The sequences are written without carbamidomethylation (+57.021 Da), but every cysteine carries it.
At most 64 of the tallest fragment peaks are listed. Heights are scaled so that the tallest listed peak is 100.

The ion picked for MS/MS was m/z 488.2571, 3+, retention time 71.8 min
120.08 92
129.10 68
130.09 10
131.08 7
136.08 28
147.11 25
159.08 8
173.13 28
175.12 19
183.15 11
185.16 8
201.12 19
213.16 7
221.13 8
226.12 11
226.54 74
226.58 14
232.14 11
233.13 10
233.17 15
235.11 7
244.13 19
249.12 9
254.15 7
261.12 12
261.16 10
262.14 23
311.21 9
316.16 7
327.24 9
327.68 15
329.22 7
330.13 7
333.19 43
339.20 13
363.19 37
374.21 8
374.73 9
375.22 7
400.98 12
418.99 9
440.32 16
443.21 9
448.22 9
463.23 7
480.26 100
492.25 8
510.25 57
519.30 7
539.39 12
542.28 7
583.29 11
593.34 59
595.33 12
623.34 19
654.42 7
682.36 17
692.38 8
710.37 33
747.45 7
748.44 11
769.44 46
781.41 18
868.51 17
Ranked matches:
#1 YKFSGVASLFTDK	0.99
Mods: none
Molecular formula: C69H103N15O20
Precursor mass error: -0.6 ppm
Intensity explained: 38%
From protein: L-lysine 2,3-aminomutase (Ferpe_0541, H9UAY6)
Residues: 386-398
Species: Fervidobacterium pennivorans
Residues the ladder does not order: Y1-G5
Ion assignments: imm F at 120.08 | y1-18 at 129.10 | y1-17 at 130.09 | imm Y at 136.08 | y1 at 147.11 | y2-18 at 244.13 | y2 at 262.14 | y3 at 363.19 | y4-18 at 492.25 | y4 at 510.25 | b10-17^2+ at 542.28 | b5 at 583.29 | y5 at 623.34 | b6 at 682.36 | y6 at 710.37 | y7 at 781.41
Probably mixed in: KVVLVDDVLFTGR [z=3] - y1 at 175.12 | y2 at 232.14 | b3 at 327.24 | y3 at 333.19 | b4 at 440.32 | y4 at 480.26 | b5 at 539.39 | y5 at 593.34 | b6 at 654.42 | b7 at 769.44 | b8 at 868.51

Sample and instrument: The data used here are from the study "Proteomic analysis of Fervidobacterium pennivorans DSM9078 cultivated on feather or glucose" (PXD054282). The analysed material came from Fervidobacterium pennivorans DSM 9078. The sample: strain: DSM 9078; genome: CP003260. Protease for the digest: trypsin. The mass spectrometer used for acquisition was Orbitrap Exploris 480.